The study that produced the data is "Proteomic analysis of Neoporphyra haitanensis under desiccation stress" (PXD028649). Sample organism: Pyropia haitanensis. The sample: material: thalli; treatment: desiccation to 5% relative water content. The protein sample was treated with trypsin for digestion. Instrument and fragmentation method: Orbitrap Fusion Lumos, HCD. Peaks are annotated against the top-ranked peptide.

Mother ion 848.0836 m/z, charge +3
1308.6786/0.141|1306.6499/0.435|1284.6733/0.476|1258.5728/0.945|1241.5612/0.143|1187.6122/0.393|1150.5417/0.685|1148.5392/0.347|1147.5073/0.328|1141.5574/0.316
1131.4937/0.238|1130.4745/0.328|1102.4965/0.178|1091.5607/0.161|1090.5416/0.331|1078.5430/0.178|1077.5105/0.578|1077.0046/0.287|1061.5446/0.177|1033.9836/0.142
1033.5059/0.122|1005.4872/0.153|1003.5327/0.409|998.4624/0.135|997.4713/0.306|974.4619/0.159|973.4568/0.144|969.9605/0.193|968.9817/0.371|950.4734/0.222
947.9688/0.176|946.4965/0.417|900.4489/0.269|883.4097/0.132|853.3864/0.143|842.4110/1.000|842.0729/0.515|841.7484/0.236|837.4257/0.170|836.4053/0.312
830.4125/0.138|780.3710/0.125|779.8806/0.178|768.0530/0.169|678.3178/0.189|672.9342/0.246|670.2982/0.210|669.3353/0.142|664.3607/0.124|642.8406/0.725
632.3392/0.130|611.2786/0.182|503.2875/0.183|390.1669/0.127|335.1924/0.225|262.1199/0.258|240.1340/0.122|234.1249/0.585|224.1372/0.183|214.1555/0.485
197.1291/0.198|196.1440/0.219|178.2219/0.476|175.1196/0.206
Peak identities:
335.19 y3 +TSK
664.36 y6 +TLD
1003.53 y9 +PEI
1187.61 y11 +PS
1284.67 y12 +P
642.84 y12²⁺
947.97 y17²⁺
1005.49 y18²⁺ +D
262.12 b2 +NF
1130.47 b10
1258.57 b11 +K
678.32 b12²⁺ +P
883.41 b16²⁺
1241.56 b11-NH3
234.12 a2
842.07 parent-H2O³⁺
842.41 parent-NH3³⁺
Assignment: NFTGIDAPYEKPPSPEITLDTSK, carrying a sodium ion in place of a proton (+21.982 Da) at an undetermined site (good, 90%)
Precursor neutral mass: 2541.229 Da